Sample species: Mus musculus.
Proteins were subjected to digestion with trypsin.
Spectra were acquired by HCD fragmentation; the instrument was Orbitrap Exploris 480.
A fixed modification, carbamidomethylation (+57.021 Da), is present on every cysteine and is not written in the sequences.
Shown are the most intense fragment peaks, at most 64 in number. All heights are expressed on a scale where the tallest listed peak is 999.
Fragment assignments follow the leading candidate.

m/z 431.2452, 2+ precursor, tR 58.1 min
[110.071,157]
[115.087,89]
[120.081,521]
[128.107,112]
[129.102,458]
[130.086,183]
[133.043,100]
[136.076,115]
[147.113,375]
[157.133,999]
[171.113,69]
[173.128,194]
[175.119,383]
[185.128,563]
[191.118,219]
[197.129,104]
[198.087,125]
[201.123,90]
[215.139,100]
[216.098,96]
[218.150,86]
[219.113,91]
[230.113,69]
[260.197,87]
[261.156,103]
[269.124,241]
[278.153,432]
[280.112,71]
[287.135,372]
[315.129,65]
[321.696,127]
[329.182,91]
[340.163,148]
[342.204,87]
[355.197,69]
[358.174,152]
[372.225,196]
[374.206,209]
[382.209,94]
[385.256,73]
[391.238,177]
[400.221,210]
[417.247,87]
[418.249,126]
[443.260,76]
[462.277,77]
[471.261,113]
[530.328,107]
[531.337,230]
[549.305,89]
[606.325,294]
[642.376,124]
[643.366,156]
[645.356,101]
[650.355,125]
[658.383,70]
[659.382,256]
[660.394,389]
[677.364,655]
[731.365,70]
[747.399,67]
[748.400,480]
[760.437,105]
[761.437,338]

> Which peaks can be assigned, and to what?
147.113 (y1 +K) | 278.153 (y2 +M) | 391.238 (y3 +I) | 462.277 (y4 +A) | 549.305 (y5 +S) | 606.325 (y6 +G) | 677.364 (y7 +A) | 748.400 (y8 +A) | 185.128 (b2 +LA) | 400.221 (b5 +AGS) | 129.102 (y1-H2O) | 130.086 (y1-NH3) | 374.206 (y3-NH3) | 382.209 (b5-H2O) | 157.133 (a2) | 372.225 (a5) | 198.087 (internal AGS-H2O) | 216.098 (internal AGS) | 287.135 (internal AAGS) | 329.182 (internal GSAI)

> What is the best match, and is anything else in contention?
LAAGSAIMK (prob. 0.99)

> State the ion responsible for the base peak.
The signal at m/z 157.133 is annotated a2: the first 2 residues (LA), charge 1+, minus CO.

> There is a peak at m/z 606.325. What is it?
m/z 606.325 is assigned as y6, that is, the last 6 residues (GSAIMK), charge 1+.